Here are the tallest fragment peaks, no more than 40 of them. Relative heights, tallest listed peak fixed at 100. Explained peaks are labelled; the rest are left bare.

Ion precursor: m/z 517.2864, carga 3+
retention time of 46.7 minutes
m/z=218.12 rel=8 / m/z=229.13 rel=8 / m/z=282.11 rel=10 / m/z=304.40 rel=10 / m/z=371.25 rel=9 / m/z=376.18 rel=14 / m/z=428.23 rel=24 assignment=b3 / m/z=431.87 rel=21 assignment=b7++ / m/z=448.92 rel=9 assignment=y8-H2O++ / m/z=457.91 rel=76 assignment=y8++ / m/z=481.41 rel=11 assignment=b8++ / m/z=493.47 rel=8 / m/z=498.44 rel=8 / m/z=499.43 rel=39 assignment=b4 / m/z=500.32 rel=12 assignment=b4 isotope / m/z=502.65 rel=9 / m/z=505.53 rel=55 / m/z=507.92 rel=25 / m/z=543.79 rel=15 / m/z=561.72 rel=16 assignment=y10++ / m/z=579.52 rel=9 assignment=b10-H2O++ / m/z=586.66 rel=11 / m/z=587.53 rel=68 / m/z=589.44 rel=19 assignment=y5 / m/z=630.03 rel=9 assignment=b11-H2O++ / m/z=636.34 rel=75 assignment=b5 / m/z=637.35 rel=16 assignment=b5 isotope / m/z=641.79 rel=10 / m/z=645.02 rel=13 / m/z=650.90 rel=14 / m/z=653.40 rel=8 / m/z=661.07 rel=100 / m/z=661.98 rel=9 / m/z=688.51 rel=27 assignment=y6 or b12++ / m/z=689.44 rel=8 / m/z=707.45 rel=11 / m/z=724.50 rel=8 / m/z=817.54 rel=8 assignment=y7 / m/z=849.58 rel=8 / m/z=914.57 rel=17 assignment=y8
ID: [Carbamidomethyl]-VRDAHPEVTLTVR
Assignment confidence: 70%
Could also be: other 30%
Measured neutral mass: 1548.837 Da

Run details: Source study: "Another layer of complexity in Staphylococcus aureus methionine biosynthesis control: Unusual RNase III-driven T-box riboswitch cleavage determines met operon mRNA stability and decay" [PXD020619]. This one is from Staphylococcus aureus subsp. aureus str. Newman. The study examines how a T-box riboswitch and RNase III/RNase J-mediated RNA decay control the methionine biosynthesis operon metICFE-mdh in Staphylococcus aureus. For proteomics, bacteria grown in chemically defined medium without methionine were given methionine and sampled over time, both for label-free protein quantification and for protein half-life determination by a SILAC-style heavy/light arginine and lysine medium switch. Glass-bead lysis, TCEP reduction, iodoacetamide alkylation, tryptic in-solution digest, C18 ZipTip desalting; nanoLC (20 cm C18, 180 min acetonitrile gradient) on Orbitrap Elite/Velos Pro, full scan at 60,000 resolution, top-20 CID MS/MS in ion trap. Proteolysis was carried out with trypsin. Acquired with CID fragmentation. Fragment tolerance: 0.5 m/z.